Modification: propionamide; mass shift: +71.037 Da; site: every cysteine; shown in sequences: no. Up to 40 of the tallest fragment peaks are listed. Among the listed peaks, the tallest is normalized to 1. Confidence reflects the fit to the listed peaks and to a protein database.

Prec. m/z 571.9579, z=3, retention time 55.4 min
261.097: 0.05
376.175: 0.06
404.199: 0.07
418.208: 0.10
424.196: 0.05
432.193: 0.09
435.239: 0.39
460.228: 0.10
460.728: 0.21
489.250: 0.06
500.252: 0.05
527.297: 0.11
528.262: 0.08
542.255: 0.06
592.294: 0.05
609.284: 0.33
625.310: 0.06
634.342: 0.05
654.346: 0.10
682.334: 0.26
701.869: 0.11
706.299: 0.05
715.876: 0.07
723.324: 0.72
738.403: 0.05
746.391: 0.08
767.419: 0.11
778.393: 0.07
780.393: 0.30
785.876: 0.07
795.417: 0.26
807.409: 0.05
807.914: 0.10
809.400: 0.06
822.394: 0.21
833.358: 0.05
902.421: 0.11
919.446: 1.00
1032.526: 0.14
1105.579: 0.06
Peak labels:
y3 +PYR 435.239
y4 +C 609.284
y5 +N 723.324
y6 +V 822.394
y7 +P 919.446
y7++ 460.228
y8 +I 1032.526
y12++ 780.393
b4 432.193
b6 +LH 682.334
b7 +I 795.417
b10 +PVN 1105.579
y3-NH3 418.208
y5-NH3 706.299
y7-NH3 902.421
b7-NH3 778.393
a7 767.419
internal YLHI 527.297
internal PNYLH 625.310
Putative peptide: GPNYLHIPVNCPYR - 99%
Calculated monoisotopic mass: 1712.8457 Da | Mass error: +3.6 ppm | Share of listed intensity explained: 75% | Bond coverage: 8 of 13 | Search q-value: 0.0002 | Observed mass: 1712.852 Da | Cleavage: one end was not made by the enzyme | Order not fixed by the main ion series: G1-P2, N3-Y4, L5-H6, P12-R14

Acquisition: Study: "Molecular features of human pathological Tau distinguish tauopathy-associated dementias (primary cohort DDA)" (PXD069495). Taxonomy: Homo sapiens. Digestion: trypsin. Spectra were acquired on timsTOF Pro.